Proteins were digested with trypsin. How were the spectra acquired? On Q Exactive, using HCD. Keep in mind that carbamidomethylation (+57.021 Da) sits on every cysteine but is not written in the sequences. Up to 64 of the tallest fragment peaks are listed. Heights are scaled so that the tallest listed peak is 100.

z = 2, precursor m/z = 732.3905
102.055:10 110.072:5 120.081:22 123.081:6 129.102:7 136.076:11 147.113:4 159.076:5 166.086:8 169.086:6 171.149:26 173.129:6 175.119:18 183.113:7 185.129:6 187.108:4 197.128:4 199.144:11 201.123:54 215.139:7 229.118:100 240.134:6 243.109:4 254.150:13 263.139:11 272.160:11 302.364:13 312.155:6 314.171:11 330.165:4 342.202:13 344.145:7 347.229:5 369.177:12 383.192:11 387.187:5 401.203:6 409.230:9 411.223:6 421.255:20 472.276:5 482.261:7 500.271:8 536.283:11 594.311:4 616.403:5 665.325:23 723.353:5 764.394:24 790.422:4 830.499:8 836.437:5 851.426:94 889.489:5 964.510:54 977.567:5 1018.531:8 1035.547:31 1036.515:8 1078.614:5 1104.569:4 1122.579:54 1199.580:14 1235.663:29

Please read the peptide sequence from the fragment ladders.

Precursor record: m/z 732.3905 | charge 2+ | neutral mass 1462.766 Da.

From a start of water plus a proton (19.018), the y ions read from the C-terminal end:
y1 175.119: +156.101 = R
y3 421.255: +246.136 = possibly F + V (order not shown)
y4 536.283: +115.028 = D
y5 665.325: +129.042 = E
y6 764.394: +99.069 = V
y7 851.426: +87.032 = S
y8 964.510: +113.084 = L/I
y9 1035.547: +71.037 = A
y10 1122.579: +87.032 = S
y11 1235.663: +113.084 = L/I
The whole peptide (MH+) lies 228.11 above the last y ion, matching possibly D + L/I, or E + V, or M + P (order not shown)

We read the b series from the N-terminus, starting from a proton (1.007):
b2 229.118: +228.111 = possibly D + L/I, or E + V, or M + P (order not shown)
b3 342.202: +113.084 = L/I
b5 500.271: +158.069 = possibly A + S, or G + T (order not shown)

Result: (228.111 Da)LSALSVED(246.136 Da)R, incomplete where a mass is shown. Mass does not tell L from I, so L stands for either.

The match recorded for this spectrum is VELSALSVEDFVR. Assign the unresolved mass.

228.111: VE, 228.111 by calculation
246.136: FV, 246.137 by calculation
The whole peptide comes to 1462.767 Da, against 1462.766 measured.

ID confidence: 99%
Peak annotations: {"y1": 175.119, "y3": 421.255, "y4": 536.283, "y5": 665.325, "y6": 764.394, "y7": 851.426, "y8": 964.510, "y9": 1035.547, "y10": 1122.579, "y11": 1235.663, "b2": 229.118, "b3": 342.202, "b5": 500.271, "y10-H2O": 1104.569, "b4-H2O": 411.223, "b5-H2O": 482.261, "a2": 201.123, "a5": 472.276, "internal-SA": 159.076, "internal-AL": 185.129, "internal-SV": 187.108, "internal-LSA-H2O": 254.150, "internal-LSA": 272.160, "internal-ELS-H2O": 312.155, "internal-ELS": 330.165, "internal-VED": 344.145, "internal-ELSA": 401.203, "imm(E)": 102.055, "imm(F)": 120.081}